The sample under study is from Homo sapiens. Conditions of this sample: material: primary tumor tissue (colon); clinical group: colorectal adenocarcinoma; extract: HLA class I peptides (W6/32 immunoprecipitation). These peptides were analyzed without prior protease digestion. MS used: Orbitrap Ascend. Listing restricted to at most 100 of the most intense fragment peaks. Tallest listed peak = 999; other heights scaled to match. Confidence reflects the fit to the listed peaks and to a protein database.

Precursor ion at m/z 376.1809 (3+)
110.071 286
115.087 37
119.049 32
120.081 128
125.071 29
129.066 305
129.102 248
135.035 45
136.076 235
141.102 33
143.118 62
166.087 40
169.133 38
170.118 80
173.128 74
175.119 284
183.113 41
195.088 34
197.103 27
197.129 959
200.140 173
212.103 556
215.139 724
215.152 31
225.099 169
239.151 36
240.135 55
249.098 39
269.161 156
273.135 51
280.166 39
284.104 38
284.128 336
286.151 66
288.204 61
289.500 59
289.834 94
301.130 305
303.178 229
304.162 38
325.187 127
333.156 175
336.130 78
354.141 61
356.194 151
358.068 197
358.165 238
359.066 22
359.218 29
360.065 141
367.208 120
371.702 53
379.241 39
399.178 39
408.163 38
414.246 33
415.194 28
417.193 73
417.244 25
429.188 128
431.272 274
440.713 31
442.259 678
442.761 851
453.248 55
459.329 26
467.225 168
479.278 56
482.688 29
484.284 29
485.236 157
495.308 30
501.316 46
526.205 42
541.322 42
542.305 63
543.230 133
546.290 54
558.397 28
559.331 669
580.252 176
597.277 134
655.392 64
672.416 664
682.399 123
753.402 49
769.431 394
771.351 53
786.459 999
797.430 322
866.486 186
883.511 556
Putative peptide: YHQNVESHL
Conf.: probable, 90%
Molecular formula: C49H71N15O16
Calculated mass: 1125.5203 Da
Mass error: +0.5 ppm
Share of listed intensity explained: 12%
Backbone bonds with an ion: 6 of 8
Protein match: Anaphase-promoting complex subunit 1 (ANAPC1, Q9H1A4)
Species: Homo sapiens
Residues whose order the peaks leave open: Y1-H2, H8-L9
Peak assignments: b2 at 301.130, H immonium at 110.071, Y immonium at 136.076, y4-H2O at 467.225, y4 at 485.236, y2 at 269.161, y3 at 356.194, b4 at 543.230, b3 at 429.188, b6 at 771.351, a2 at 273.135, b4-NH3 at 526.205
Likely also present: EIPNIQKQR, charge 3, m/z 375.88; its peaks: y1 at 175.119, y2 at 303.178, y3 at 431.272, y4 at 559.331, y5 at 672.416, y6 at 786.459, y7 at 883.511